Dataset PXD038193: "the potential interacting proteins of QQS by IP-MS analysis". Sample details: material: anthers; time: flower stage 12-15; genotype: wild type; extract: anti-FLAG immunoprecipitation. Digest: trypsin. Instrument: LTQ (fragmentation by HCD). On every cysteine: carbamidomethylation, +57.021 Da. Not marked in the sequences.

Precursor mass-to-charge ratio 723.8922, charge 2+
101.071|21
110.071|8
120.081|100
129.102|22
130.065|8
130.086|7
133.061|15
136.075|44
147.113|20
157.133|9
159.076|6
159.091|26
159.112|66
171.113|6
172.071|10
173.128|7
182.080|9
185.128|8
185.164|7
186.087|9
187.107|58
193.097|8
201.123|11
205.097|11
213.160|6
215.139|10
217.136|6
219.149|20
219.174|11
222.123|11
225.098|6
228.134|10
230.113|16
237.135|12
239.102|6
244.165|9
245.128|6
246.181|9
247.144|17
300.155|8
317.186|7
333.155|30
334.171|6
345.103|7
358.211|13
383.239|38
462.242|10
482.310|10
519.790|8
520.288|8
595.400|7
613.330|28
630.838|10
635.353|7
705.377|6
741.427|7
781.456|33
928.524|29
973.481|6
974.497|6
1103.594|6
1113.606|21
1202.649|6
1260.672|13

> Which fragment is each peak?
- y1 +K, 147.11
- y2 +V, 246.18
- y3 +H, 383.24
- y4 +V, 482.31
- y7 +GEL, 781.46
- y8 +F, 928.52
- y10 +GQ, 1113.61
- y11 +F, 1260.67
- y11^2, 630.84
- b2 +SV, 187.11
- y1-18, 129.10
- y1-17, 130.09
- y9-18^2, 519.79
- a2, 159.11
- internal LV-28, 185.16
- internal GQ, 186.09
- internal FG, 205.10
- internal LV, 213.16
- internal VF-28, 219.15
- internal VH, 237.14
- internal VF, 247.14
- internal GEL, 300.16
- internal FGQ, 333.16
- imm. Q, 101.07
- imm. H, 110.07
- imm. F, 120.08
- y9-18^2 13C, 520.29

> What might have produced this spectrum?
SVFGQFGELVHVK
Confidence: high

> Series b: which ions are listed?
b2.

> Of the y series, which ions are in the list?
y1, y2, y3, y4, y7, y8, y10 and y11.